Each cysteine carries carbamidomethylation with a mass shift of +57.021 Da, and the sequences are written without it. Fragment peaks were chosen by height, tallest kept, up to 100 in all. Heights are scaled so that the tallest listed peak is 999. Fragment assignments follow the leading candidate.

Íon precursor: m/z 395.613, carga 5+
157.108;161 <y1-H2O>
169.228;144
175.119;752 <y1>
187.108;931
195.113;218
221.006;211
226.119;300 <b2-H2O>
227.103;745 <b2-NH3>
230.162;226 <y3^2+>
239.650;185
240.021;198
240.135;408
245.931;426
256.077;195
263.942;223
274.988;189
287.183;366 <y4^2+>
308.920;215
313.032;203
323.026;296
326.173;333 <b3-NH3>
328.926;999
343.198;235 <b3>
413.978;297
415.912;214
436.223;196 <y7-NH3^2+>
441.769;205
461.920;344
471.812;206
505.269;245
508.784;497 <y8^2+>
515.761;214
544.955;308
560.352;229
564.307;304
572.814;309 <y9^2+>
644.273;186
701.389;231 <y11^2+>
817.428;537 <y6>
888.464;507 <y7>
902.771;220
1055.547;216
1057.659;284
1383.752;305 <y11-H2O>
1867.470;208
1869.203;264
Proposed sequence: KDVTEEKQKAEDNKRR
Confidence in the match: near certain, 99%
Mods: none; Elemental formula: C80H140N28O30; Intensity explained: 39%; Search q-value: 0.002; Source protein: U3 small nucleolar RNA-associated protein 13 C-terminal domain-containing protein (CELE_Y53C12B.1, O18215); Organism: Caenorhabditis elegans; Observed mass: 1973.029 Da; Termini: one end was not made by the enzyme

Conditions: The biological source of the sample is Caenorhabditis elegans. The study asks whether the disordered C-terminal domain of the synaptonemal complex protein SYP-4 carries phosphorylation sites that regulate meiotic crossovers in C. elegans. HA-tagged SYP-4 was immunoprecipitated from meiotic nuclei of synchronised young adults (three biological replicates; two trypsin-digested, one chymotrypsin-digested) and analysed for phosphosites. There are no treatment or genotype comparisons. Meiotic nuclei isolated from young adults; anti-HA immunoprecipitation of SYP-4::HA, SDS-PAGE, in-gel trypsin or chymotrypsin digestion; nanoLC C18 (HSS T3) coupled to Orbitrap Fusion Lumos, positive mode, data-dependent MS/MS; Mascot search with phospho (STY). Recorded for this sample: strain: syp-4::ha(ie29); gfp::cosa-1(meIs8); genotype: HA-tagged SYP-4, GFP-tagged COSA-1; material: meiotic nuclei from germline; time: young adult (48 hours after L1); medium: peptone-enriched nematode growth medium with E. coli OP50; treatment: bait: anti-HA antibody (SYP-4::HA); extract: anti-HA immunoprecipitation, in-gel digestion. Enzyme: chymotrypsin.